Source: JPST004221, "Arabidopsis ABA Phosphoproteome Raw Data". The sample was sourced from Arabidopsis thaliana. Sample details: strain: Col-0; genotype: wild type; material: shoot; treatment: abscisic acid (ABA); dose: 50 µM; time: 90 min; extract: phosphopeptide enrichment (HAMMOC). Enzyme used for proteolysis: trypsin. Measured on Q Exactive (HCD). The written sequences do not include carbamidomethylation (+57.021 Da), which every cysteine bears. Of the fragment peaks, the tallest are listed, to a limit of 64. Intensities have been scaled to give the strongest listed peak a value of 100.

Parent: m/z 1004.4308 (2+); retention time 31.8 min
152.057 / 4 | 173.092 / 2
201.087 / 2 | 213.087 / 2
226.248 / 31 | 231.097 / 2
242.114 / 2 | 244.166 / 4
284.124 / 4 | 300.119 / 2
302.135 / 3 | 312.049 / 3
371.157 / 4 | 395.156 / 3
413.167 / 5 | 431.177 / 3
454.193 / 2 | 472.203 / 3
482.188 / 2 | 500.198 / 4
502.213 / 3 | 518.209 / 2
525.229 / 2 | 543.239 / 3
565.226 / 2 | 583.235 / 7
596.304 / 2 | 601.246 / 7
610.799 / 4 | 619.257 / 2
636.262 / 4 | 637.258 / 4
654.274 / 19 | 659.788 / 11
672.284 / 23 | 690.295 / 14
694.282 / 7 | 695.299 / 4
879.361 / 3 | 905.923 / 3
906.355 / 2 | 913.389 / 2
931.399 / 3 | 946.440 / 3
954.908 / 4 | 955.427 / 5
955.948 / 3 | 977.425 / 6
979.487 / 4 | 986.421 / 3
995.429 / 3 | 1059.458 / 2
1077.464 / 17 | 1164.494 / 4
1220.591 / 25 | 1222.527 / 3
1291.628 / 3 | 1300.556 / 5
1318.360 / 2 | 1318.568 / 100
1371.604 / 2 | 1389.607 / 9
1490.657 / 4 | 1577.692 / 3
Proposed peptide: EATESTAPGSPTGQGPES(+79.97)PK
Probability correct: 0.99
Explained intensity: 69% | Backbone bonds with an ion: 12 of 19 | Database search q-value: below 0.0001 | Precursor neutral mass: 2006.847 Da
Fragment matches: 1318.568 -> y13, 1220.591 -> y13-H3PO4, 672.284 -> b7-H2O, 1077.464 -> y10, 690.295 -> b7, 659.788 -> y13++, 1389.607 -> y14, 694.282 -> y6, 601.246 -> b6-H2O, 413.167 -> b4-H2O, 1300.556 -> y13-H2O, 284.124 -> b3-H2O, 244.166 -> y2, 610.799 -> y13-H3PO4++, 1164.494 -> y11, 979.487 -> y10-H3PO4, 637.258 -> y5, 1490.657 -> y15, 500.198 -> b5-H2O, 879.361 -> y8, 302.135 -> b3, 1577.692 -> y16, 931.399 -> b10, 431.177 -> b4, 995.429 -> precursor-H2O++, 1291.628 -> y14-H3PO4, 201.087 -> b2, 596.304 -> y6-H3PO4, 913.389 -> b10-H2O, 173.092 -> a2, 242.114 -> internal-PGS, 619.257 -> b6, 1059.458 -> y10-H2O, 518.209 -> b5, 213.087 -> internal-TE-H2O, 231.097 -> internal-TE, 1371.604 -> b15